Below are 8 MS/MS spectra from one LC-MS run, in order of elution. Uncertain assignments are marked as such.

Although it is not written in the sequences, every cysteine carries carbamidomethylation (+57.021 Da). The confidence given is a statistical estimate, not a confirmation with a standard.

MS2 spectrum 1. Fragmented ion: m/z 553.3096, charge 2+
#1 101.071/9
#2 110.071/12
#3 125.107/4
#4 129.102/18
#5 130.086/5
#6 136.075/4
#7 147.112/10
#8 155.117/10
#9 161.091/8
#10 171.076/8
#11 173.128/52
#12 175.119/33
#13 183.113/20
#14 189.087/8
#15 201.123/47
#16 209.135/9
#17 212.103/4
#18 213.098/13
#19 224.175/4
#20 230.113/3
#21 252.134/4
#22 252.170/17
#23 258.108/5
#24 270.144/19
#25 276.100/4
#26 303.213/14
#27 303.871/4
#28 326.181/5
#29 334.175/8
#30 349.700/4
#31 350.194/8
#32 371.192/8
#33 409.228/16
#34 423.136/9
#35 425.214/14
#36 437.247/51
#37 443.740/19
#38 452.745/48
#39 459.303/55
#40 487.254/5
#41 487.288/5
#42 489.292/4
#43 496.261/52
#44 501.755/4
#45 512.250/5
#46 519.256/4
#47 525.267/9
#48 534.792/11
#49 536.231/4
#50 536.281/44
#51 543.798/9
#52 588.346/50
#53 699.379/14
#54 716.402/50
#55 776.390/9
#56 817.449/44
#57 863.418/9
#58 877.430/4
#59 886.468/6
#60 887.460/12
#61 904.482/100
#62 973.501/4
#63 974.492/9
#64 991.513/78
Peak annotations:
y1 +K	147.11
y2 +R	303.21
y4 +GV	459.30
y5 +E	588.35
y6 +Q	716.40
y7 +T	817.45
y7^2	409.23
y8 +S	904.48
y8^2	452.75
y9 +S	991.51
y9^2	496.26
b2 +LS	201.12
y1-H2O	129.10
y1-NH3	130.09
y6-NH3	699.38
y6-H2O^2	349.70
y6-NH3^2	350.19
y8-H2O	886.47
y8-NH3	887.46
y8-H2O^2	443.74
y9-H2O	973.50
y9-NH3	974.49
y9-H2O^2	487.25
b2-H2O	183.11
b3-H2O	270.14
b4-H2O	371.19
a2	173.13
prec-H2O^2	543.80
ST-CO internal	161.09
ST-H2O internal	171.08
ST internal	189.09
TQ-H2O internal	212.10
TQ internal	230.11
QE internal	258.11
imm Q	101.07
Best candidate: LSSTQEGVRK via the M+1 peak
Posterior probability: 0.90

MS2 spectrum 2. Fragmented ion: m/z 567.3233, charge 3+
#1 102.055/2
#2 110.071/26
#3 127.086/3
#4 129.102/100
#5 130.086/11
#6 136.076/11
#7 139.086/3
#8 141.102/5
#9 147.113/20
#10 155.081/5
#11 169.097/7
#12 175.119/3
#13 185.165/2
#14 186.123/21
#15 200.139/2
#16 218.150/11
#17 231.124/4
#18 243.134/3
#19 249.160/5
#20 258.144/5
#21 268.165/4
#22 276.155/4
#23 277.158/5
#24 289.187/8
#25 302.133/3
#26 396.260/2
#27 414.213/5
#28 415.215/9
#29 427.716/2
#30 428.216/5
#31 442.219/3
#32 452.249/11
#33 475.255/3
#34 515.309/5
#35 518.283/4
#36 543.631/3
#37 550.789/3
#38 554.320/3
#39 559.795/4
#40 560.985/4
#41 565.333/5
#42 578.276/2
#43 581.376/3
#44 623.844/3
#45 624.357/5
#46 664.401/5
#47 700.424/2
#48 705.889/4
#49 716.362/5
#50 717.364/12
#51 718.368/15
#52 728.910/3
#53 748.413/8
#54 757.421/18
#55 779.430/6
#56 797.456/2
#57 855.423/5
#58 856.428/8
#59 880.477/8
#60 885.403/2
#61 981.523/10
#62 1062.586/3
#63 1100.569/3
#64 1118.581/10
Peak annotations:
y1 +K	147.11
y2 +A	218.15
y3 +A	289.19
y4 +Y	452.25
y5 +I	565.33
y6 +V	664.40
y7 +D	779.43
y8 +T	880.48
y9 +T	981.52
y10 +H	1118.58
y10^2	559.80
y11^2 +K	623.84
y13^2 +PL	728.91
y14^2 +G	757.42
b2 +GK	186.12
b6	581.38
b10^2	518.28
b12^2 +VI	624.36
b13^2 +Y	705.89
y1-H2O	129.10
y1-NH3	130.09
y2-H2O	200.14
y10-H2O	1100.57
y10-H2O^2	550.79
y14-H2O^2	748.41
b2-NH3	169.10
b7-H2O	700.42
prec-H2O^3	560.99
GP-CO internal	127.09
GP internal	155.08
GPL internal	268.17
KGPL internal	396.26
imm H	110.07
imm Y	136.08
Best candidate: GKGPLKHTTDVIYAAK via the M+1 peak
Posterior probability: 0.99

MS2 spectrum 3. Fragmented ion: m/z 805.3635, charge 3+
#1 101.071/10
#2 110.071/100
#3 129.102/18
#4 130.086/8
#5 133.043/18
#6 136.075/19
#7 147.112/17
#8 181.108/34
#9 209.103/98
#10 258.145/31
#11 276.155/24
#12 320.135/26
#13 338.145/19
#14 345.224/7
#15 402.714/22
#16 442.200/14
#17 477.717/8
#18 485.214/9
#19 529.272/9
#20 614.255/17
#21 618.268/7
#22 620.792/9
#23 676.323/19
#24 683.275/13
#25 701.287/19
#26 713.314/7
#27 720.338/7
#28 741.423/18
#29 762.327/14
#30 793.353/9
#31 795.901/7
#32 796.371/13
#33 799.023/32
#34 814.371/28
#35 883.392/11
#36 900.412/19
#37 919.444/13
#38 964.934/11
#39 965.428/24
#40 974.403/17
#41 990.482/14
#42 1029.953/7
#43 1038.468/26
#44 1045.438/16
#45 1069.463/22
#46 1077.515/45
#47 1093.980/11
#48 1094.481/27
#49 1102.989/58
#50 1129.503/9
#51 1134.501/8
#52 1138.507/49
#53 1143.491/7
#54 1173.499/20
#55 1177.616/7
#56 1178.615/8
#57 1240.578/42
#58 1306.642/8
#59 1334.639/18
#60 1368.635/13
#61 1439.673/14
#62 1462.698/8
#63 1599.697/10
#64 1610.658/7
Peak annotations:
y1 +K	147.11
y2 +E	276.16
y5 +RED	676.32
y6^2 +K	402.71
y7 +D	919.44
y8 +A	990.48
y9 +S	1077.52
y10 +Y	1240.58
y10^2	620.79
y11 +Q	1368.64
y12 +A	1439.67
y12^2	720.34
y13 +C	1599.70
y15^2 +SL	900.41
y16^2 +E	964.93
y17^2 +F	1038.47
y18^2 +E	1102.99
y19^2 +A	1138.51
b2 +HA	209.10
b3 +E	338.15
b4 +F	485.21
b5 +E	614.26
b6 +S	701.29
b7 +L	814.37
b8 +C	974.40
b9 +A	1045.44
b10 +Q	1173.50
b18^2	1069.46
y1-H2O	129.10
y1-NH3	130.09
y2-H2O	258.15
y17-NH3^2	1029.95
y18-H2O^2	1093.98
y18-NH3^2	1094.48
y19-H2O^2	1129.50
b3-H2O	320.14
b6-H2O	683.28
a2	181.11
prec-H2O^3	799.02
DKRE internal	529.27
imm Q	101.07
imm H	110.07
imm C(cam)	133.04
imm Y	136.08
y16^2 iso1	965.43
Best candidate: HAEFESLCAQYSADKREDEK via the M+1 peak
Posterior probability: 0.99

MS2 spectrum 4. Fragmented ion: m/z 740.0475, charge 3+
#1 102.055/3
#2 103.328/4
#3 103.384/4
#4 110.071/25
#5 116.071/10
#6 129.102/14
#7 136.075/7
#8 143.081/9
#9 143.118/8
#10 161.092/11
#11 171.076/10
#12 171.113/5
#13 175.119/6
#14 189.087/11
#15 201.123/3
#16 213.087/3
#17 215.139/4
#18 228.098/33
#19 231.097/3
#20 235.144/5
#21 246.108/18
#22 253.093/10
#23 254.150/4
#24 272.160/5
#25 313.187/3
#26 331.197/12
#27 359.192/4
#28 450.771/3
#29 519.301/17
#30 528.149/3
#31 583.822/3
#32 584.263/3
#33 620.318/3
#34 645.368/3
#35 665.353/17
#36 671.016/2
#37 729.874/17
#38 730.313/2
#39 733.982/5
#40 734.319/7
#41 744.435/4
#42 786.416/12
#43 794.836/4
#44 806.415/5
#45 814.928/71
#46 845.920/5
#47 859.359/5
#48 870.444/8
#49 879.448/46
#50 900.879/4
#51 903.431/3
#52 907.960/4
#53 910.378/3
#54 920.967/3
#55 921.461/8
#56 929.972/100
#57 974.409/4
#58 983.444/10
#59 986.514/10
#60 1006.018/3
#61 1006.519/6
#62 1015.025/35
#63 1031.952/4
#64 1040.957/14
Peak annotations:
y1 +R	175.12
y6	645.37
y7 +V	744.44
y8^2 +R	450.77
y9^2 +H	519.30
y10^2 +E	583.82
y11^2 +Y	665.35
y12^2 +E	729.87
y13^2 +L	786.42
y14^2 +G	814.93
y15^2 +E	879.45
y16^2 +T	929.97
y17^2 +L	986.51
y18^2 +G	1015.03
b2 +ST	189.09
b3 +G	246.11
b4 +L	359.19
y14-NH3^2	806.42
y15-H2O^2	870.44
y16-NH3^2	921.46
y18-H2O^2	1006.02
y18-NH3^2	1006.52
b2-H2O	171.08
b3-H2O	228.10
a2	161.09
a4	331.20
GL-CO internal	143.12
GL internal	171.11
VT internal	201.12
TE-H2O internal	213.09
LT internal	215.14
TE internal	231.10
TGL-H2O internal	254.15
TGL internal	272.16
imm E	102.06
imm H	110.07
imm Y	136.08
Best candidate: STGLTEGLEYEHRVTAINAR via the M+1 peak
Posterior probability: 0.99

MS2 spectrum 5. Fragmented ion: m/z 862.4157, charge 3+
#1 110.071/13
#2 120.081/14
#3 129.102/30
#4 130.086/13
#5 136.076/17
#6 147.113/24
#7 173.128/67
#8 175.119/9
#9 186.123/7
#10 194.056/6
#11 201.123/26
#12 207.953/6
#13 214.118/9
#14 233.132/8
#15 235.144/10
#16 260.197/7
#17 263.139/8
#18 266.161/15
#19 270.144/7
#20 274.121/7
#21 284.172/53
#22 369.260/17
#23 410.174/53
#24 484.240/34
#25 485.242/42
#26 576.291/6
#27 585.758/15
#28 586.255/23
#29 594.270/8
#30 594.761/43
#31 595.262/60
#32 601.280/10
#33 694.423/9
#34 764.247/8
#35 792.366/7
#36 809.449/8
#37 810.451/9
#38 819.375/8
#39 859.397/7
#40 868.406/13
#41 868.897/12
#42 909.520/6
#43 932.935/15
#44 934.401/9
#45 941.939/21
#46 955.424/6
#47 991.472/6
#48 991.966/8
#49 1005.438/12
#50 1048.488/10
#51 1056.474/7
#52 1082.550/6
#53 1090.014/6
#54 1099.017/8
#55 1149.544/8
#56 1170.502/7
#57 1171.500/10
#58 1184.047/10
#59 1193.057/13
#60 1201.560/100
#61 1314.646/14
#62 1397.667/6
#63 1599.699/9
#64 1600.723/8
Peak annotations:
y1 +K	147.11
y2 +H	284.17
y15^2	868.41
y16^2 +F	941.94
y17^2 +V	991.47
y18^2 +N	1048.49
y19^2 +T	1099.02
y20^2 +T	1149.54
y21^2 +S	1193.06
b2 +SL	201.12
b15^2	819.38
y1-H2O	129.10
y1-NH3	130.09
y2-H2O	266.16
y15-H2O^2	859.40
y16-H2O^2	932.94
y19-H2O^2	1090.01
y21-H2O^2	1184.05
b3-H2O	270.14
a2	173.13
imm H	110.07
imm F	120.08
imm Y	136.08
y17^2 iso1	991.97
Best candidate: SLSTTNVFACSDRPTVIYSSN[+0.9840]HK
Posterior probability: 0.80

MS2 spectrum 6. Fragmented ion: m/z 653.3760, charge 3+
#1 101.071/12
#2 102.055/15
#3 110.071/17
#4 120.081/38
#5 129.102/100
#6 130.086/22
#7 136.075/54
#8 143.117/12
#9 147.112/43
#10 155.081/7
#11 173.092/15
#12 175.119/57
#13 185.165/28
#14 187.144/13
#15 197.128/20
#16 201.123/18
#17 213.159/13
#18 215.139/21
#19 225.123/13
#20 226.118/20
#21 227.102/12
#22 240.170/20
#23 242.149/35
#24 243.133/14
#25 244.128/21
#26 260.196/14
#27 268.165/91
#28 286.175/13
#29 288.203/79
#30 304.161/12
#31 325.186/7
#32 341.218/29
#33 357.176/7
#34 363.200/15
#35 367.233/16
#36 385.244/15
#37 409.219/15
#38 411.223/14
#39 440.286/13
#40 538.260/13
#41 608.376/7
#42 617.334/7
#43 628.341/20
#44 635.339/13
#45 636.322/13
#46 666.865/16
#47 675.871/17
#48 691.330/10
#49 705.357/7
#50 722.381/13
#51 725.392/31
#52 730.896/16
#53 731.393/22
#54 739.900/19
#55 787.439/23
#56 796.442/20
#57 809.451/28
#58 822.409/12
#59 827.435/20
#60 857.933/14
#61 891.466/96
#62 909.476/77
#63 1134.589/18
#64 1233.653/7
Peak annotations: no ion series assigned
Best candidate: no confident match

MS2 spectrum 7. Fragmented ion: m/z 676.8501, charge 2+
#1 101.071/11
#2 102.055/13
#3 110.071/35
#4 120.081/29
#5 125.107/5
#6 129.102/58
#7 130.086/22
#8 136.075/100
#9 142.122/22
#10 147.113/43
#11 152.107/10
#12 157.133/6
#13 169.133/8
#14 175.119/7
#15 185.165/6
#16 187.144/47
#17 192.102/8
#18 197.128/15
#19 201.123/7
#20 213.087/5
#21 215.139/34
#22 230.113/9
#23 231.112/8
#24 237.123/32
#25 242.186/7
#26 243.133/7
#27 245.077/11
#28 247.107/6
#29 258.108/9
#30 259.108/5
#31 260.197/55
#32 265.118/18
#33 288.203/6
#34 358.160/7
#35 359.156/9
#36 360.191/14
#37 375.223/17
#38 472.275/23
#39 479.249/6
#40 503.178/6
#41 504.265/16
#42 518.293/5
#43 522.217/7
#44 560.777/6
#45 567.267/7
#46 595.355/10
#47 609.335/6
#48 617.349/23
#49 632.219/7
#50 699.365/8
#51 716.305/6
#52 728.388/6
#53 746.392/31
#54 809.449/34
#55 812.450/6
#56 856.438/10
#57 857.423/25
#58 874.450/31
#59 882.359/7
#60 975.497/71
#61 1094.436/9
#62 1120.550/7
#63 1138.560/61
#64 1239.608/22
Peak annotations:
y1 +K	147.11
y2 +L	260.20
y3 +D	375.22
y4 +E	504.27
y5 +L	617.35
y6 +Q[+0.9840]	746.39
y7 +Q	874.45
y8 +T	975.50
y9 +Y	1138.56
y10 +T	1239.61
b2 +LT	215.14
b4 +YT	479.25
y1-H2O	129.10
y1-NH3	130.09
y2-H2O	242.19
y6-H2O	728.39
y7-H2O	856.44
y7-NH3	857.42
y9-H2O	1120.55
y9-H2O^2	560.78
b2-H2O	197.13
b3-H2O	360.19
a2	187.14
TQ internal	230.11
TY-CO internal	237.12
Q[+0.9840]L internal	243.13
ED internal	245.08
TY-H2O internal	247.11
QQ[+0.9840] internal	258.11
TY internal	265.12
LED internal	358.16
TQQ[+0.9840] internal	359.16
YTQQ[+0.9840] internal	522.22
imm Q	101.07
imm E	102.06
imm Y	136.08
Best candidate: LTYTQQ[+0.9840]LEDLK
Posterior probability: 0.98
Error: -1.1 ppm

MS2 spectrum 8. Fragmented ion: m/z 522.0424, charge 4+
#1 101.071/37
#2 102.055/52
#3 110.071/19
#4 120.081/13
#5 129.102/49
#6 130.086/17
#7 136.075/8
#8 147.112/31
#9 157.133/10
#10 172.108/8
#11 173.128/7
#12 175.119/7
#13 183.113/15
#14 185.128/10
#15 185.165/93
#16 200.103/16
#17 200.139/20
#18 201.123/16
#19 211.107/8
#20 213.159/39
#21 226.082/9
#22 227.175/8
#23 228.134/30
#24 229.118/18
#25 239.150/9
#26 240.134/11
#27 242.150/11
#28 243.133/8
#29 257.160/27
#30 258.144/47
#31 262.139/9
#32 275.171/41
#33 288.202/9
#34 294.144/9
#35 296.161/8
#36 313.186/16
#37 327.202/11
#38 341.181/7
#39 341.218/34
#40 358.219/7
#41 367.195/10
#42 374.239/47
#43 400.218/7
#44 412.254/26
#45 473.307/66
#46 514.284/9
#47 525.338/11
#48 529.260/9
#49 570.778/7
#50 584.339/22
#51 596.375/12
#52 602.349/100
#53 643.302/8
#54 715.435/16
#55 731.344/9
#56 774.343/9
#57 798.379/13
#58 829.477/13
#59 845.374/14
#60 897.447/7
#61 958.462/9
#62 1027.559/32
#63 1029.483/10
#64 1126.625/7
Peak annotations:
y1 +K	147.11
y2 +Q	275.17
y3 +V	374.24
y4 +V	473.31
y5 +E	602.35
y6 +I	715.44
y6^2	358.22
y7 +N	829.48
b2 +VI	213.16
b3 +Q	341.22
b4 +A	412.25
b5 +L	525.34
b6 +A	596.38
b10	1027.56
b10^2	514.28
b11 +V	1126.63
y1-H2O	129.10
y1-NH3	130.09
y2-H2O	257.16
y2-NH3	258.14
y5-H2O	584.34
a2	185.17
AL-CO internal	157.13
QA-CO internal	172.11
AL internal	185.13
QA internal	200.10
NI-CO internal	200.14
VE-CO internal	201.12
VE-H2O internal	211.11
NI internal	228.13
VE internal	229.12
IQ internal	242.15
IE internal	243.13
IQA internal	313.19
VVQ internal	327.20
KGDV internal	400.22
imm Q	101.07
imm E	102.06
Best candidate: VIQALAMKGDVENIEVVQK via the M+1 peak
Posterior probability: 0.99

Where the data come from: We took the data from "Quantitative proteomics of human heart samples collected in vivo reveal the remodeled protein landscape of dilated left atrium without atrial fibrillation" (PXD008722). Species sampled: Homo sapiens. The sample: material: right atrium biopsy; clinical group: mitral valve regurgitation; fraction: 11. Proteolysis: trypsin. The instrument in this experiment was Q Exactive; ions were fragmented by HCD.